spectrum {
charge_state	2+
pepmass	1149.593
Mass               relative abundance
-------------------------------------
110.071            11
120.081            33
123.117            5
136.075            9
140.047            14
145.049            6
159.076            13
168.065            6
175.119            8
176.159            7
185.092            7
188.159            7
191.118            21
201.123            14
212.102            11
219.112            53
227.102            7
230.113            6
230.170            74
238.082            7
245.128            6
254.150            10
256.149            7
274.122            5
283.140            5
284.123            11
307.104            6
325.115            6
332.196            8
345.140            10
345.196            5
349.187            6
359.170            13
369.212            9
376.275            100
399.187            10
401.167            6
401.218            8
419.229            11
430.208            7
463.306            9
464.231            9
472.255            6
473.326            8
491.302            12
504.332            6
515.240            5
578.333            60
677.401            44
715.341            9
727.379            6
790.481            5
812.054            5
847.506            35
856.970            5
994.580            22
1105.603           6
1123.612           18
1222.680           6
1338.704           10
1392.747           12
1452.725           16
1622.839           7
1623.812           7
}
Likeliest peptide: AFLSAADGIDDVEFGIVSDK[+229.1629]
ID confidence: 0.99
Runners-up: none close
Modifications: a TMT 6/10/11-plex tag on K20; Chemical formula: C100[13C]4H161N22[15N]O35; Cleavages seen: 14 of 19; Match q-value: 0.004; Protein match: Protein disulfide-isomerase (NEMVEDRAFT_v1g118540, A7SHH5); Location: 167-186
Marked peaks:
imm F: 120.081
int(SA): 159.076
a2: 191.118
int(LS): 201.123
int(SAA-H2O): 212.102
b2: 219.112
int(SAA): 230.113
cleaved tag: 230.170
b3: 332.196
int(SAAD): 345.140
y1: 376.275
int(DGID): 401.167
b4-H2O: 401.218
b4: 419.229
b5-H2O: 472.255
y2: 491.302
y3: 578.333
y4: 677.401
b8-H2O: 715.341
y5: 790.481
y6: 847.506
y7: 994.580
y8-H2O: 1105.603
y8: 1123.612
y9: 1222.680
y11: 1452.725
y13: 1622.839

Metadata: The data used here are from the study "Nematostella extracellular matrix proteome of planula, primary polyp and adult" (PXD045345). The analysed material came from Nematostella vectensis. Sample details: material: decellularized mesoglea (extracellular matrix). The sample was digested using trypsin. Note that the instrument was Q Exactive.